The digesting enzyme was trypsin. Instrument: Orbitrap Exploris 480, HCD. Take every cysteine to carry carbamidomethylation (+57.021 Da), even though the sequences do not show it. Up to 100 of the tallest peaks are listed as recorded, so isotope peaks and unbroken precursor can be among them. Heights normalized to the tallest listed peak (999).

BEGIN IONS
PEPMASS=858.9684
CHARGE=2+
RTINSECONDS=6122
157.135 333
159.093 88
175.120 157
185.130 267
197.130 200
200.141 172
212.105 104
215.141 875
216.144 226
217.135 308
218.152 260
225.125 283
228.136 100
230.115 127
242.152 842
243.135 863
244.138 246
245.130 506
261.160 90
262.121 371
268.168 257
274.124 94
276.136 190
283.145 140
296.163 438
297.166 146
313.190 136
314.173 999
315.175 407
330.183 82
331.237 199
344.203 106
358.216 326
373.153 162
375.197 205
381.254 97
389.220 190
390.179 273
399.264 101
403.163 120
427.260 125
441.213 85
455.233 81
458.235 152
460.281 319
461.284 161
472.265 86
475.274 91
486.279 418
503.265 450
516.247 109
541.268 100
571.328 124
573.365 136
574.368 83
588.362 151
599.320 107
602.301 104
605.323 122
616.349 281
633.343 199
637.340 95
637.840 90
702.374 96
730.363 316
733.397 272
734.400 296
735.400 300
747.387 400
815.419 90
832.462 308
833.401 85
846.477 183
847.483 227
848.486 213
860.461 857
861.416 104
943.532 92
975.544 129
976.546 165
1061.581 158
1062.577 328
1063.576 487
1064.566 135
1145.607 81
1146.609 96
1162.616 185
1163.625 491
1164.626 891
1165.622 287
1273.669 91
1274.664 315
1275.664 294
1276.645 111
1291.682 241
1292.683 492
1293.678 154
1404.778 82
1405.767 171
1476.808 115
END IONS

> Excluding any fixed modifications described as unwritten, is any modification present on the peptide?
No, none.

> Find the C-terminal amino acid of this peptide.
Lysine, i.e. K.

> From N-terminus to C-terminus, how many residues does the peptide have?
15 residues.

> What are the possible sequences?
ELALQTSQICIELAK
Posterior probability: 99%

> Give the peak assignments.
200.141 [y2-18], 215.141 [a2], 216.144 [a2 13C], 218.152 [y2], 225.125 [b2-18], 243.135 [b2], 244.138 [b2 13C], 296.163 [b3-18], 297.166 [b3-18 13C], 313.190 [int. ALQ], 314.173 [b3], 315.175 [b3 13C], 331.237 [y3], 399.264 [a4], 427.260 [b4], 460.281 [y4], 461.284 [y4 13C], 573.365 [y5], 574.368 [y5 13C], 637.340 [y11-17^2+], 637.840 [y11-17^2+ 13C], 702.374 [y12^2+], 733.397 [y6], 846.477 [y7], 1061.581 [y9], 1145.607 [y10-17], 1146.609 [y10-17 13C], 1162.616 [y10], 1273.669 [y11-17]

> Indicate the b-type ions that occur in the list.
b2, b3 and b4.

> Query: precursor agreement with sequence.
Theory gives m/z 858.9637; the error is then +5.5 ppm.

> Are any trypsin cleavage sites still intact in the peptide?
There are none.